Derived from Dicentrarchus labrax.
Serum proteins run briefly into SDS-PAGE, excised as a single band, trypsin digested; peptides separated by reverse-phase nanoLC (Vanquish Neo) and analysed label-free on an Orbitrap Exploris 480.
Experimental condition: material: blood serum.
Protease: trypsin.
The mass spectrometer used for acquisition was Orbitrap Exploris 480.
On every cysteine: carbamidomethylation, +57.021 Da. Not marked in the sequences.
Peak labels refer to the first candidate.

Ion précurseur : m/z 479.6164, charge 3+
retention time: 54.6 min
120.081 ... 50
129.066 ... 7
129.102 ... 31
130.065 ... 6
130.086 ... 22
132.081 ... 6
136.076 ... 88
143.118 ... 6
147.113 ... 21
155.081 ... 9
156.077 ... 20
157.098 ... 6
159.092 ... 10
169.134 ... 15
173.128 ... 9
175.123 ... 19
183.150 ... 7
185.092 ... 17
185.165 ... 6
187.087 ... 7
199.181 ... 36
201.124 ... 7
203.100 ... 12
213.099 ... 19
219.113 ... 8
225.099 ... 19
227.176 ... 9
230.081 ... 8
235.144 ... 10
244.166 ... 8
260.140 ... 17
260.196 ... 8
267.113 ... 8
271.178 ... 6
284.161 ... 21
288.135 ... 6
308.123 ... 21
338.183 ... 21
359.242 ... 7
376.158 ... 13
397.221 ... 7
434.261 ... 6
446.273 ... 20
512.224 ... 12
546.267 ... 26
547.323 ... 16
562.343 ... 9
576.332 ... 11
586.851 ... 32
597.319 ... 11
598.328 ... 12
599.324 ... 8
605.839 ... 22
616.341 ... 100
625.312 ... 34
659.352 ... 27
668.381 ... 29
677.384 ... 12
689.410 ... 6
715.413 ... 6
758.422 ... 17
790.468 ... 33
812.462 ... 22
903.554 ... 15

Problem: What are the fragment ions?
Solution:
m/z 147.11: y(1)+
m/z 260.20: y(2)+
m/z 434.26: y(4)+
m/z 677.38: y(6)+
m/z 790.47: y(7)+
m/z 903.55: y(8)+
m/z 605.84: y(11)++
m/z 227.18: b(2)+
m/z 129.10: y(1)-H2O+
m/z 130.09: y(1)-NH3+
m/z 597.32: y(11)-NH3++
m/z 199.18: a(2)+
m/z 308.12: internal SGY
m/z 136.08: Imm-Y

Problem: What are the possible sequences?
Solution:
* LLSGYILDKSSLK | 99%

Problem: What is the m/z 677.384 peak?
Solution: m/z 677.384: y(6)+, the last 6 residues (DKSSLK), charge 1+.